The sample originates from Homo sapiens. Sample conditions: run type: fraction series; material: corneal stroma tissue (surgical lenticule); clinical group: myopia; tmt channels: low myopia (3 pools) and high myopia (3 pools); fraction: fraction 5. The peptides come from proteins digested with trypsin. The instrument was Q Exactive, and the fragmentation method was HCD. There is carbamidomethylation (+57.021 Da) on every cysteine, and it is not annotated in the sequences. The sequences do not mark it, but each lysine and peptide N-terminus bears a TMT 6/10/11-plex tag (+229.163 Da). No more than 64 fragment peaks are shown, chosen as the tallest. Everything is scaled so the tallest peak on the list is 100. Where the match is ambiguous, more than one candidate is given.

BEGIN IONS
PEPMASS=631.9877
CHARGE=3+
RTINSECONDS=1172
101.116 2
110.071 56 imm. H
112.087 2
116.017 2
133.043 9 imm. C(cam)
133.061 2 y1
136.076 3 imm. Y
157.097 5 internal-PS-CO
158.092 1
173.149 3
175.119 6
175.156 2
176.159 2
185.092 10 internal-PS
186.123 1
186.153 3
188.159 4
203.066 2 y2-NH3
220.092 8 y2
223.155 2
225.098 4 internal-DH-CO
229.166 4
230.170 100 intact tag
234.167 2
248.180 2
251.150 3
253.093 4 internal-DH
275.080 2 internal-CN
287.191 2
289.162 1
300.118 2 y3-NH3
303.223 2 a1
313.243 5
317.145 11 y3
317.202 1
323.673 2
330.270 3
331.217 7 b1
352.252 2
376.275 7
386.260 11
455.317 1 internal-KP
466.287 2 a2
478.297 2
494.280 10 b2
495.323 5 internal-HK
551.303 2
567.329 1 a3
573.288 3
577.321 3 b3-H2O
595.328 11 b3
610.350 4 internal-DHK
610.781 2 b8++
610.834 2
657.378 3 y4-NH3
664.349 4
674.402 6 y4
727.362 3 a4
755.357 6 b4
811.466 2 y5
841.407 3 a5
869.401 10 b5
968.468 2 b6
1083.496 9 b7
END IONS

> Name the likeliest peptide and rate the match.
TYTCNVDHKPSN
How sure: 99%
Other candidates: none